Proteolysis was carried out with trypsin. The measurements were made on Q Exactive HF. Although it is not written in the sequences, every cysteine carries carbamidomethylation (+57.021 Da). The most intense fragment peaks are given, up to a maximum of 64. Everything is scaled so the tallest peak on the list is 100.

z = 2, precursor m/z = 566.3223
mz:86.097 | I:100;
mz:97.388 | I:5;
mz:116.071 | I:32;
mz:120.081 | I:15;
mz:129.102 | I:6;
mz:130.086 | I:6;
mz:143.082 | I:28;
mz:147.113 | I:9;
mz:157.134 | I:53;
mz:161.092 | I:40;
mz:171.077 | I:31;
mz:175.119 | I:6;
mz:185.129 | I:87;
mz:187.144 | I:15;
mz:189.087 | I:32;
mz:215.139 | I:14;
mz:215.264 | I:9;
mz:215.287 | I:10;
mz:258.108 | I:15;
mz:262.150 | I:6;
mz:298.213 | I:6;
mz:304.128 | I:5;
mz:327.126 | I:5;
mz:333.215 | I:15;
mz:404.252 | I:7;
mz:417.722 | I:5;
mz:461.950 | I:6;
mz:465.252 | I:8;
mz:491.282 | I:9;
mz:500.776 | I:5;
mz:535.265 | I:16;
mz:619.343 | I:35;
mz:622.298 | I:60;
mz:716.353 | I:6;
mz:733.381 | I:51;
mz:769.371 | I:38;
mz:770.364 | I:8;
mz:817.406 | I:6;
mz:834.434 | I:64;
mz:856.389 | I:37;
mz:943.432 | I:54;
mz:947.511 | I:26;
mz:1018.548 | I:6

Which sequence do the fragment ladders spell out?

Taking the precursor at m/z 566.3223 with its charge of 2+, we get a neutral mass of 1130.630 Da.

y ions in order from the C-terminus, measured from water plus a proton (19.018):
y1 147.113: +128.095 = K
y3 333.215: +186.102 = a mass that would fit S + V
y4 404.252: +71.037 = A
y5 491.282: +87.030 = S
y 619.343: +128.061 = a mass that would fit Q, or A + G
y 733.381: +114.038 = N
y 834.434: +101.053 = T
y 947.511: +113.077 = L/I
y 1018.548: +71.037 = A
The last y ion falls 113.09 short of MH+, which corresponds to L/I

Stepping through the b ions from the N-terminus, beginning from a proton (1.007):
b2 185.129: +184.122 = a mass that would fit A + L/I
b3 298.213: +113.084 = L/I

That gives LALTN[128.061 Da]SA[186.102 Da]K; these steps do not settle the rest. L = Leu or Ile.

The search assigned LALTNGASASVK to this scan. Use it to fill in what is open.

128.061: GA, 128.059 by calculation
186.102: SV, 186.100 by calculation
Whole peptide: calculated 1130.630 Da, measured 1130.630.

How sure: confident, 99%
Ions assigned:
m/z 147.113: y1
m/z 333.215: y3
m/z 404.252: y4
m/z 491.282: y5
m/z 619.343: y7
m/z 733.381: y8
m/z 834.434: y9
m/z 417.722: y9++
m/z 947.511: y10
m/z 1018.548: y11
m/z 185.129: b2
m/z 298.213: b3
m/z 129.102: y1-H2O
m/z 130.086: y1-NH3
m/z 716.353: y8-NH3
m/z 817.406: y9-NH3
m/z 465.252: y10-H2O++
m/z 500.776: y11-H2O++
m/z 157.134: a2
m/z 187.144: int. LT-CO
m/z 215.139: int. LT
m/z 86.097: Imm-L/I
Likely also present: STSSFSCLSR, charge 2, m/z 566.26; its peaks: y1 175.119, b2 189.087, y2 262.150, y4 535.265, y5 622.298, y6 769.371, y8 943.432